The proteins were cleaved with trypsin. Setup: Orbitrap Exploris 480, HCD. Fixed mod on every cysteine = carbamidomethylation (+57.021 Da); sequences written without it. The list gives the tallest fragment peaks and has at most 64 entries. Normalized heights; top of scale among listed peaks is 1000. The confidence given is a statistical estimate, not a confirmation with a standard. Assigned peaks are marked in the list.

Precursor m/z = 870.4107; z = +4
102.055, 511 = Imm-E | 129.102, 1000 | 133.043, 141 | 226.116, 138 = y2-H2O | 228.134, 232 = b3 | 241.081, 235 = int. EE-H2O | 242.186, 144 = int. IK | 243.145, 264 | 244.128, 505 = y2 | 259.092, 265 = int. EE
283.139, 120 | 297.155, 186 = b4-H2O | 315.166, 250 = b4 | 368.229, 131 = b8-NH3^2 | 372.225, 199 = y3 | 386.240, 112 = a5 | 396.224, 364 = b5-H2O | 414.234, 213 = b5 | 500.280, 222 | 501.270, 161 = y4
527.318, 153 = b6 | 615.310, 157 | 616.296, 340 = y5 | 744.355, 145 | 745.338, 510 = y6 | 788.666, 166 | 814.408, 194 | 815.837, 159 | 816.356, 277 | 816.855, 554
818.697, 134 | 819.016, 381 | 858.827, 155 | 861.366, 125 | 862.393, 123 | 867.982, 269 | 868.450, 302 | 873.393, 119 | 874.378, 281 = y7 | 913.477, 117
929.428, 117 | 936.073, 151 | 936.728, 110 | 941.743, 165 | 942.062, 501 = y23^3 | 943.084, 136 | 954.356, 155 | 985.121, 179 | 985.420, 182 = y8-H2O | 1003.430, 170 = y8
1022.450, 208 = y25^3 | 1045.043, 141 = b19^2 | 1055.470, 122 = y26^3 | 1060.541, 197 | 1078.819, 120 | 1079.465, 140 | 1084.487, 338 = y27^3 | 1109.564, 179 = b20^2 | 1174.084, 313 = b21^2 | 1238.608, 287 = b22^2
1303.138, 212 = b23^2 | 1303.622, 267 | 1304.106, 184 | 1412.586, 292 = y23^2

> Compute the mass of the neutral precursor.
3477.614 Da = 4 × (m/z − 1.00728).

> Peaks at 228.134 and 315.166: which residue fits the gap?
The spacing of 87.032 matches serine (S), whose residue mass is 87.032.

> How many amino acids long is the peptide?
30 amino acid residues.

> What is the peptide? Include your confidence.
#1 GGLSVIKPPTDEQQQRPQEEEEEEEDEKPQ | 0.99